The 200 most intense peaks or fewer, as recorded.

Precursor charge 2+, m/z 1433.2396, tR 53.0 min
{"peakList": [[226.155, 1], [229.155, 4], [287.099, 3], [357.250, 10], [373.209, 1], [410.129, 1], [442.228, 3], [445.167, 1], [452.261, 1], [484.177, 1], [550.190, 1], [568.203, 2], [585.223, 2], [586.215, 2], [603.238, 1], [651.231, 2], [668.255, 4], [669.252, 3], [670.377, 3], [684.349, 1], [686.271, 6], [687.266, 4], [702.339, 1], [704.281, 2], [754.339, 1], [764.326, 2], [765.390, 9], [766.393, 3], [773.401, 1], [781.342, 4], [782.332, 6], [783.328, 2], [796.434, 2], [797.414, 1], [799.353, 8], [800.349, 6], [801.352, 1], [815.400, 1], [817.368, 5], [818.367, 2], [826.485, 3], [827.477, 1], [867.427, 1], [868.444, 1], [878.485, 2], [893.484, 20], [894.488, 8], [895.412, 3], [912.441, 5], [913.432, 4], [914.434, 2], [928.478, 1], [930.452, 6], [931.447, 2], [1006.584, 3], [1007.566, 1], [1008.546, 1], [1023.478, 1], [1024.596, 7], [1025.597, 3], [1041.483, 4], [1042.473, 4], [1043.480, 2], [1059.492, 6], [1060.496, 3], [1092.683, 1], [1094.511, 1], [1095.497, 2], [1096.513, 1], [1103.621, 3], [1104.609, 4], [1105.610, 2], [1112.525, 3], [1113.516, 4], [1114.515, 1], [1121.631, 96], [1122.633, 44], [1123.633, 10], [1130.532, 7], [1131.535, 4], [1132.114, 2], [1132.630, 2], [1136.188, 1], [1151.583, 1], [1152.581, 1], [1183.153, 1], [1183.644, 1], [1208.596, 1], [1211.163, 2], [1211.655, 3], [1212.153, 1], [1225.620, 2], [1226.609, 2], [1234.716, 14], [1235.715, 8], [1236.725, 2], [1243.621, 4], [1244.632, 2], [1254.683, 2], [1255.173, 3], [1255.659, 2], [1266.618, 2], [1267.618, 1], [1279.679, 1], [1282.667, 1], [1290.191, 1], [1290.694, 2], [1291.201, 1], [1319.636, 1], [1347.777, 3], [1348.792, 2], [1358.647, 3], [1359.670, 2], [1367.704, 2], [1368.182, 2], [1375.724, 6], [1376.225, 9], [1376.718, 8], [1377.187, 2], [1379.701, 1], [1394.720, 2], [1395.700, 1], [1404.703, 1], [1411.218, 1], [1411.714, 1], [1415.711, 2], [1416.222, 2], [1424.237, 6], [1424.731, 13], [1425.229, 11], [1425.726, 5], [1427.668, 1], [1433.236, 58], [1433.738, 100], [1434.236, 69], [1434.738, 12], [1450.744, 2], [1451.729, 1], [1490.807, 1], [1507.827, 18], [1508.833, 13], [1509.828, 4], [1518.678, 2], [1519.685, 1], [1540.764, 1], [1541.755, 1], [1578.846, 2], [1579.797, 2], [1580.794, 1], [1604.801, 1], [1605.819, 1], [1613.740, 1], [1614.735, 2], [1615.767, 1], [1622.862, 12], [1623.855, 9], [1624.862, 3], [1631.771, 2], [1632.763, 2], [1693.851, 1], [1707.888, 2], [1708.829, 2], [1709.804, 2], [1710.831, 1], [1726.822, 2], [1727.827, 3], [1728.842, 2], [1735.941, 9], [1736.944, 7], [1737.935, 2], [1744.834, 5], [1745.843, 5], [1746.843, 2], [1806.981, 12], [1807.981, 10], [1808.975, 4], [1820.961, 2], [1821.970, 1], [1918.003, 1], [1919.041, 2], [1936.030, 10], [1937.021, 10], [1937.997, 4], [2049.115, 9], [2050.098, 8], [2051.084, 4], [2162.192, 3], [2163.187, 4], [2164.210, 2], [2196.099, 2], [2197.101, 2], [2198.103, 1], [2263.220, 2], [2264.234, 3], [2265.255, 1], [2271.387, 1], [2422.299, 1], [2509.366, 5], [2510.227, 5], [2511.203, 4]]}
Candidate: DGNASGTTLLEALDC[Carbamidomethyl]ILPPTRPTDKPL
Reliability: high, 99%
Formula: C123H205N33O43S
Backbone bonds with an ion: 20 of 26
Peak annotations:
| m/z | ion |
|---|---|
| 1433.74 | parent++ iso1 |
| 1121.63 | y10 |
| 1434.24 | parent++ iso2 |
| 1433.24 | parent++ |
| 1122.63 | y10 iso1 |
| 1507.83 | y13 |
| 1234.72 | y11 |
| 1424.73 | parent-NH3++ |
| 1508.83 | y13 iso1 |
| 1434.74 | parent++ iso3 |
| 1806.98 | y16 |
| 1622.86 | y14 |
| 1425.23 | parent-NH3++ iso1 |
| 1936.03 | y17 |
| 1807.98 | y16 iso1 |
| 1937.02 | y17 iso1 |
| 357.25 | y3 |
| 1123.63 | y10 iso2 |
| 1376.23 | y26++ iso1 |
| 1735.94 | y15 |
| 1623.86 | y14 iso1 |
| 2049.12 | y18 |
| 799.35 | b9-H2O |
| 1235.72 | y11 iso1 |
| 1376.72 | y26++ iso2 |
| 1736.94 | y15 iso1 |
| 1130.53 | b12 |
| 1375.72 | y26++ |
| 930.45 | b10 |
| 1424.24 | parent-H2O++ |
| 1059.49 | b11 |
| 686.27 | b8-H2O |
| 817.37 | b9 |
| 1744.83 | b17 |
| 912.44 | b10-H2O |
| 1425.73 | parent-NH3++ iso2 |
| 1745.84 | b17 iso1 |
| 1509.83 | y13 iso2 |
| 1104.61 | y10-NH3 |
| 913.43 | b10-NH3 |
| 1808.98 | y16 iso2 |
| 229.16 | y2 |
| 1243.62 | b13 |
| 1042.47 | b11-NH3 |
| 1041.48 | b11-H2O |
| 1131.54 | b12 iso1 |
| 2163.19 | y19 iso1 |
| 687.27 | b8-NH3 |
| 1113.52 | b12-NH3 |
| 670.38 | y6 |
| 1112.53 | b12-H2O |
| 1358.65 | b14 |
| 1103.62 | y10-H2O |
| 2264.23 | y20 iso1 |
| 287.10 | b3 |
| 1727.83 | b17-NH3 |
| 2162.19 | y19 |
| 442.23 | PTDK internal |
| 1624.86 | y14 iso2 |
| 1211.66 | y22++ iso1 |
| 826.49 | y7 |
| 1060.50 | b11 iso1 |
| 1006.58 | y9-H2O |
| 1737.94 | y15 iso2 |
| 1244.63 | b13 iso1 |
| 1726.82 | b17-H2O |
| 1631.77 | b16 |
| 1226.61 | b13-NH3 |
| 2197.10 | b21 iso1 |
| 1632.76 | b16 iso1 |
| 704.28 | b8 |
| 2263.22 | y20 |
| 1290.69 | y24++ iso1 |
| 931.45 | b10 iso1 |
| 586.22 | b7-NH3 |
| 1728.84 | b17-NH3 iso1 |
| 1367.70 | b26++ |
| 1518.68 | b15 |
| 1254.68 | y23++ |
| 914.43 | b10-NH3 iso1 |
| 1211.16 | y22++ |
| 1236.73 | y11 iso2 |
| 1225.62 | b13-H2O |
| 2196.10 | b21 |
| 1105.61 | y10-NH3 iso1 |
| 1132.11 | y20++ |
| 585.22 | b7-H2O |
| 1043.48 | b11-NH3 iso1 |
| 1614.74 | b16-NH3 |
| 818.37 | b9 iso1 |
| 1746.84 | b17 iso2 |
| 1490.81 | y13-NH3 |
| 1290.19 | y24++ |
| 1918.00 | y17-H2O |
| 226.16 | KP internal |
| 1519.69 | b15 iso1 |
| 1007.57 | y9-NH3 |
| 1114.52 | b12-NH3 iso1 |
| 452.26 | PPTR internal |
| 1605.82 | y14-NH3 |
| 603.24 | b7 |
| 484.18 | b6-H2O |
| 373.21 | GTTL internal |
| 1212.15 | y22++ iso2 |
| 445.17 | b5 |
| 1613.74 | b16-H2O |
| 2265.26 | y20 iso2 |
| 1291.20 | y24++ iso2 |
| 2198.10 | b21 iso2 |

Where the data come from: The sample derives from Homo sapiens. Sample details: run type: fraction series; material: cell lysate tryptic digest; method: 2D SCX-RP UHPLC-MS/MS, short gradients; fraction: SCX 50 mM salt step. Peptide fragmentation: HCD.